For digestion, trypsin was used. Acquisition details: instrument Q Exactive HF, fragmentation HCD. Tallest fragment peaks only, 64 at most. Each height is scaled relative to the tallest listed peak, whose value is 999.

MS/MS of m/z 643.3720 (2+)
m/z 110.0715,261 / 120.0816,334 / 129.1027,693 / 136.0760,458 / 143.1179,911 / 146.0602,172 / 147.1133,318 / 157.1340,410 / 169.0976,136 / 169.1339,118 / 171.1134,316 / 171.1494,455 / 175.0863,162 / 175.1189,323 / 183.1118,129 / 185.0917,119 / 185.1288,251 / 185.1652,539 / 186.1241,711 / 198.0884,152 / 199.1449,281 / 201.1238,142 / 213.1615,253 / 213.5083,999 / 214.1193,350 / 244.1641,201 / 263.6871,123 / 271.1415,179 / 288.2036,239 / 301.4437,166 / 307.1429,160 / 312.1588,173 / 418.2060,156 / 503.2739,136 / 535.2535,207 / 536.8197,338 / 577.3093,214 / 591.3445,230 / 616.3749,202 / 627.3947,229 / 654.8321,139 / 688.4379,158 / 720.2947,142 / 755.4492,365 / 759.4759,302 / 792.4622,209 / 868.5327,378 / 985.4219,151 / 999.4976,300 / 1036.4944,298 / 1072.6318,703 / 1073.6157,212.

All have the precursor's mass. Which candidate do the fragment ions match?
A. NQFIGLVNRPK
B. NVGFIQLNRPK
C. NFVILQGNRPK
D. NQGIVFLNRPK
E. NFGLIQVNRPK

Best fit: B
Matched b and y ions by option: 2 for A, 10 for B, 2 for C, 3 for D and 2 for E.

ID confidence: 99%
Fragment annotation:
m/z 186.12: a2
m/z 1072.63: y9
m/z 129.10: y1-18
m/z 868.53: y7
m/z 755.45: y6
m/z 214.12: b2
m/z 536.82: y9^2+
m/z 120.08: imm(F)
m/z 147.11: y1
m/z 627.39: y5
m/z 244.16: y2
m/z 271.14: b3
m/z 418.21: b4